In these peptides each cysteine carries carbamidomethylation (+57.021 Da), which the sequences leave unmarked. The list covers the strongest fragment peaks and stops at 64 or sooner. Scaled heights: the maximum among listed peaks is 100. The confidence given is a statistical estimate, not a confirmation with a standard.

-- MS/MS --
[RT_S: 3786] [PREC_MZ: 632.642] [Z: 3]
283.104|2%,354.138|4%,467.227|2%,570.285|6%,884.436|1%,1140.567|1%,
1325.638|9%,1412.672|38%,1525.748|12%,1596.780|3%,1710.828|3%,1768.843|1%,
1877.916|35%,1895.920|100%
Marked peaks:
m/z 570.285: y12^2+
m/z 1325.638: y13 +W
m/z 1412.672: y14 +S
m/z 1525.748: y15 +L
m/z 1596.780: y16 +A
m/z 1710.828: y17 +N
m/z 884.436: y18^2+ +G
m/z 283.104: b3-NH3
m/z 354.138: b4-NH3
m/z 467.227: b5-NH3
m/z 1895.920: p
Sequence: QGNALSWATSGGSGFRGSR (prob. 0.90)
Mods: none
Molecular formula: C79H122N28O27
Matched intensity: 83%
Backbone bonds with an ion: 7 of 18
From protein: Small ribosomal subunit protein uS11 (rpsK, Q3K610)
Precursor neutral mass: 1894.904 Da

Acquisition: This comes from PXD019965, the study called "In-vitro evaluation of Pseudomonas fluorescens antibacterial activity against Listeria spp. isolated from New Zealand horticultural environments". Sample species: Pseudomonas fluorescens. Recorded for this sample: material: cells; medium: BHI broth; time: 24 h growth; extract: whole-cell lysate, tryptic digest. Cleaved with trypsin. Mass spectrometer used: TripleTOF 6600.